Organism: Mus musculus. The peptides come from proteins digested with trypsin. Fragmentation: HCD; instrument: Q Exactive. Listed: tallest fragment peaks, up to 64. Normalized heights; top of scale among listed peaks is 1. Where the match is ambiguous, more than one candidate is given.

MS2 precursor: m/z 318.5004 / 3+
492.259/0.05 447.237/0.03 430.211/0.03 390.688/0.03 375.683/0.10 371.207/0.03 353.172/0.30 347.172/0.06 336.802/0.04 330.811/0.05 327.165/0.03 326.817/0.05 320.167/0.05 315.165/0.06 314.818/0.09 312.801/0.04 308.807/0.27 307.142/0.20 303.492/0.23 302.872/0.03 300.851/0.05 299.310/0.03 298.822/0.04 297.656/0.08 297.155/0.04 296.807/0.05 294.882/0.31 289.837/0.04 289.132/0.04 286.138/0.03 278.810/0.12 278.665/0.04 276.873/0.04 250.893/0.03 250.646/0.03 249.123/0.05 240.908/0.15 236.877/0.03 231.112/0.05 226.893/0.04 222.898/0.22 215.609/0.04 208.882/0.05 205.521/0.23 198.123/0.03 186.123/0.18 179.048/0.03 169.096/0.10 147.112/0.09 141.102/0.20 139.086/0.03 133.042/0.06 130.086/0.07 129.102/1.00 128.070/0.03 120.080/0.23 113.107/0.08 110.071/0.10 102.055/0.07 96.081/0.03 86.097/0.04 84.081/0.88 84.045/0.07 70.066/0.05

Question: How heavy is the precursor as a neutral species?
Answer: 952.479 Da, where the mass equals 3 times (m/z − 1.00728).

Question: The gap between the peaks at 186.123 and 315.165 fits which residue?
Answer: That is a gap of 129.042, so it matches glutamate (E) (residue mass 129.043).

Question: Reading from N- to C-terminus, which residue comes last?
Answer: That is lysine (K).

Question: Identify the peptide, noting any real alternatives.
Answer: GKEFK[Carbamidomethyl]C[Carbamidomethyl]K
Match confidence: 0.90
Other candidates: n/a

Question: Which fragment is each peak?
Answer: 84.045 (immonium E-H2O) | 84.081 (immonium K-NH3) | 102.055 (immonium E) | 120.080 (immonium F) | 129.102 (y1-H2O) | 130.086 (y1-NH3) | 133.042 (immonium C(cam)) | 147.112 (y1) | 169.096 (b2-NH3) | 186.123 (b2) | 289.132 (y2-H2O) | 297.155 (b3-H2O) | 307.142 (y2) | 315.165 (b3) | 320.167 (y4^2+) | 375.683 (y5-H2O^2+) | 492.259 (y3)